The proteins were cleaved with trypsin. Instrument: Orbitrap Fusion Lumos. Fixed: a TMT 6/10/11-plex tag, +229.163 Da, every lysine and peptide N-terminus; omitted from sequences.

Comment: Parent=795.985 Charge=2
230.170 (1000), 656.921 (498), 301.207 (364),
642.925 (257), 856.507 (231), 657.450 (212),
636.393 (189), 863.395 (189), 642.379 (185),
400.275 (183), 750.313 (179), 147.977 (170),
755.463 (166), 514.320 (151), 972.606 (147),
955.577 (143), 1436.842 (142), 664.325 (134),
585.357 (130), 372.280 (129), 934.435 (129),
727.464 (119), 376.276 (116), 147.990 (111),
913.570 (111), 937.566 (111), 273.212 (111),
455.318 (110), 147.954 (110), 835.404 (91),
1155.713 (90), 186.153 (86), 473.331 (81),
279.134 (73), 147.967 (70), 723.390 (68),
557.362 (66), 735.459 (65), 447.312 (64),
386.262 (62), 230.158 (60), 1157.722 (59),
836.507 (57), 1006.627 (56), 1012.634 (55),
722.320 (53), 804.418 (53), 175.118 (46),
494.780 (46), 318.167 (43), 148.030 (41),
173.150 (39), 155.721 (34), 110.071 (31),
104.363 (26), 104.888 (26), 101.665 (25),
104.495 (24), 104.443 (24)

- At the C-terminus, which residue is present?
  That is tyrosine (Y).

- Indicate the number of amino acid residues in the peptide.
  It has 11 residues.

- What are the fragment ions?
  y2 279.134; y3 636.393; y4 735.459; y5 836.507; b1 301.207; b2 400.275; b3 514.320; b4 585.357; b5 642.379; b6 755.463; b7 856.507; b8 955.577; b9^2 656.921; b8-H2O 937.566; a1 273.212; a2 372.280; a4 557.362; a6 727.464; tag ion 230.170

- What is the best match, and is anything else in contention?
  AVNAGLTVKPY - 99%

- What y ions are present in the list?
  y2, y3, y4 and y5.

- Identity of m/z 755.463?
  m/z 755.463, ion b6, the first 6 residues (AVNAGL), charge 1+.

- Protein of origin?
  Cytoplasmic aconitate hydratase (A0A8C0MRU5), residues 541 to 551; the same sequence is also encoded elsewhere (other genes: 3).